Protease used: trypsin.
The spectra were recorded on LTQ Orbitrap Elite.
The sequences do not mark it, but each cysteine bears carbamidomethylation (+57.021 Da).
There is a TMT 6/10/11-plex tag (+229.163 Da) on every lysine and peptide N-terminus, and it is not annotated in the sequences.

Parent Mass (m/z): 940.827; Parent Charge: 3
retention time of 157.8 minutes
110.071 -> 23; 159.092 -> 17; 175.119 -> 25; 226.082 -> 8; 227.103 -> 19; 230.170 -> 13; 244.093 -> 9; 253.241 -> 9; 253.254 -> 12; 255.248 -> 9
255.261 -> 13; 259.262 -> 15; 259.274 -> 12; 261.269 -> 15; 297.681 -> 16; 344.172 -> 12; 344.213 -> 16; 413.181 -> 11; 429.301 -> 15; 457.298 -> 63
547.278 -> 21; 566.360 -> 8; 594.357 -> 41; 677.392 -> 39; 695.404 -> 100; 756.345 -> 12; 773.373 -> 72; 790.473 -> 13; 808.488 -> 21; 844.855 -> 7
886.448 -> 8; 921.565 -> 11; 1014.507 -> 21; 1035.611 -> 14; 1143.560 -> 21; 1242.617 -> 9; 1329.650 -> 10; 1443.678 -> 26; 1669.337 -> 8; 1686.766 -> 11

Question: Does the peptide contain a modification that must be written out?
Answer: Modifications to report: none.

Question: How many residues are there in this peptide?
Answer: 21 residues in total.

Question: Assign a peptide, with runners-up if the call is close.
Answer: {"NIHTIINVNENSVEQIPEWWR": 0.99}

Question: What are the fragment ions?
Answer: imm H (110.071); imm W (159.092); y1 (175.119); internal NE-18 (226.082); internal PE (227.103); intact tag (230.170); internal NE (244.093); b3^2 (297.681); y2-17 (344.172); b1 (344.213); internal PEW (413.181); a2 (429.301); b2 (457.298); y3 (547.278); a3 (566.360); b3 (594.357); b4-18 (677.392); b4 (695.404); y5-17 (756.345); y5 (773.373); b5-18 (790.473); b5 (808.488); y6 (886.448); b6 (921.565); y7 (1014.507); b7 (1035.611); y8 (1143.560); y9 (1242.617); y10 (1329.650); y13 (1686.766)

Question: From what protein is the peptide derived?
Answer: Uncharacterized protein (MGAL_10B062702, A0A8B6HUD4), residues 86 to 106.

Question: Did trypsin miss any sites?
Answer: No missed cleavages.

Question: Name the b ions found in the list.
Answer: b1, b2, b3, b4, b5, b6 and b7.

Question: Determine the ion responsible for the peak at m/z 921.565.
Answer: m/z: 921.565 | Ion: b6 | Description: the first 6 residues (NIHTII), charge 1+